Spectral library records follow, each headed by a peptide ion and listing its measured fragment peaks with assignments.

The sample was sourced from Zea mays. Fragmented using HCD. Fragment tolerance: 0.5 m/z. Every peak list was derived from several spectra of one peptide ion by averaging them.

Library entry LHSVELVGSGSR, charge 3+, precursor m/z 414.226
129.52 | 95
130.34 | 51
136.13 | 49
145.16 | 46
147.24 | 105
157.22 | 37
158.19 | 96 [y1-NH3]
159.21 | 44
166.19 | 49
173.26 | 31
175.25 | 147 [y1]
178.25 | 25
184.24 | 36
185.27 | 40
187.17 | 32
197.24 | 22
198.24 | 43
199.23 | 29
201.24 | 30
203.51 | 23
207.27 | 47
215.25 | 24
223.26 | 74
225.21 | 82
226.23 | 92
227.26 | 35
234.23 | 83
235.21 | 25
243.20 | 29
244.17 | 31
245.22 | 52
251.24 | 288 [b2]
252.22 | 31
260.27 | 43
262.27 | 38 [y2]
271.26 | 27
272.27 | 65
276.21 | 25
284.21 | 39
288.31 | 24
289.22 | 26
302.26 | 77
306.26 | 25
313.26 | 32
316.28 | 36
319.28 | 155 [y3]
320.24 | 95
324.29 | 29
325.27 | 27
331.32 | 34
338.30 | 113 [b3 or y7 2+]
343.28 | 49
383.30 | 43
389.32 | 31
391.30 | 21
398.33 | 57
402.35 | 39
406.28 | 160 [y4]
407.35 | 24 [y4 13C]
408.32 | 23
409.34 | 31
411.32 | 34
419.39 | 80 [b4-H2O]
427.32 | 25
428.30 | 67
429.30 | 48
435.31 | 33
437.34 | 54 [b4]
445.36 | 128 [y5-H2O]
446.32 | 92
453.37 | 78
454.33 | 36
463.35 | 1000 [y5]
464.28 | 142 [y5 13C]
481.30 | 48
497.39 | 22
520.37 | 26
538.39 | 65
544.44 | 36
548.39 | 94 [b5-H2O]
549.41 | 25 [b5-H2O 13C]
550.36 | 25
562.40 | 156 [y6]
563.44 | 33 [y6 13C]
566.40 | 303 [b5]
567.37 | 60 [b5 13C]
568.35 | 26
594.41 | 32
602.48 | 110
603.49 | 22
633.47 | 27
634.47 | 29
651.48 | 57
661.47 | 93 [b6-H2O]
662.41 | 24 [b6-H2O 13C]
679.50 | 160 [b6]
680.51 | 39 [b6 13C]
713.53 | 66
714.48 | 23
730.54 | 57
P(correct): 0.99

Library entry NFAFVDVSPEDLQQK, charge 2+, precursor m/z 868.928
234.16 | 336 [a2]
239.23 | 34
274.16 | 142
288.24 | 32
315.22 | 112 [b3-H2O]
333.23 | 1000 [b3]
366.21 | 50
385.30 | 134 [y3-H2O]
386.28 | 141 [y3-NH3]
387.28 | 76
415.26 | 51
435.28 | 61
502.41 | 29
516.38 | 202 [y4]
542.37 | 52
583.35 | 123
694.42 | 87 [b6]
711.45 | 67
742.42 | 19 [y6-H2O]
756.44 | 42
760.43 | 40 [y6]
857.55 | 663 [y7]
858.54 | 201 [y7 13C]
877.57 | 60
944.57 | 684 [y8]
1043.61 | 222 [y9]
1044.67 | 101 [y9 13C]
1140.65 | 29 [y10-H2O]
1158.64 | 539 [y10]
1159.63 | 242 [y10 13C]
1222.66 | 33
1257.72 | 383 [y11]
1258.74 | 180 [y11 13C]
1404.81 | 193 [y12]
1405.79 | 127 [y12 13C]
1475.81 | 101 [y13]
1476.85 | 58 [y13 13C]
P(correct): 0.99

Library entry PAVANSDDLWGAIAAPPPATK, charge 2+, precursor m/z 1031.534
129.37 | 47
135.99 | 34
141.24 | 60 [a2]
169.10 | 196 [b2]
175.16 | 54
195.18 | 37
201.15 | 42
229.23 | 29
240.16 | 41 [a3]
244.10 | 33
248.28 | 27 [y2]
268.20 | 107 [b3]
288.27 | 30
311.32 | 35 [a4]
339.24 | 58 [b4]
353.28 | 30
385.33 | 39
386.18 | 30
416.36 | 130 [y4]
417.33 | 30 [y4 13C]
425.46 | 32
432.34 | 35
436.29 | 40 [b5-NH3]
453.33 | 40 [b5]
454.31 | 30
464.32 | 31
482.31 | 57
495.42 | 42 [y5-H2O]
513.40 | 248 [y5]
514.40 | 66 [y5 13C]
523.38 | 47 [b6-NH3]
540.36 | 32 [b6]
543.40 | 27
550.36 | 32
563.48 | 38
585.29 | 28
592.38 | 83 [y6-H2O]
593.53 | 38 [y6-H2O 13C]
599.33 | 45
609.67 | 36
610.48 | 1000 [y6]
611.49 | 275 [y6 13C]
612.47 | 40
638.40 | 30 [b7-NH3]
655.37 | 52 [b7]
656.39 | 38
663.51 | 31 [y7-H2O]
671.39 | 35
681.50 | 116 [y7]
682.59 | 35 [y7 13C]
717.43 | 27
727.16 | 30
734.44 | 58
735.54 | 50
742.56 | 34
752.51 | 88 [y8]
753.50 | 51
754.49 | 28
770.40 | 86 [b8]
771.52 | 41 [b8 13C]
785.51 | 34
803.52 | 27
847.56 | 45 [y9-H2O]
848.49 | 35
855.59 | 51 [a9]
856.52 | 33
857.60 | 27
865.61 | 85 [y9]
866.60 | 55
883.56 | 51 [b9]
884.53 | 29 [b9 13C]
913.47 | 33
930.60 | 30
931.71 | 28
936.65 | 32 [y10]
975.71 | 29 [y11-H2O]
993.64 | 121 [y11]
994.59 | 75 [y11 13C]
1023.71 | 33
1025.46 | 27
1026.51 | 28
1041.72 | 30
1043.65 | 39
1052.58 | 27 [b10-NH3]
1069.65 | 81 [b10]
1070.60 | 64 [b10 13C]
1104.63 | 28
1105.69 | 35
1114.71 | 30
1123.01 | 45
1179.67 | 88 [y12]
1180.76 | 93
1197.70 | 123 [b12]
1198.79 | 67 [b12 13C]
1199.76 | 36
1217.85 | 28
1284.74 | 34
1287.67 | 28
1293.80 | 31
1452.85 | 27 [b15]
P(correct): 0.99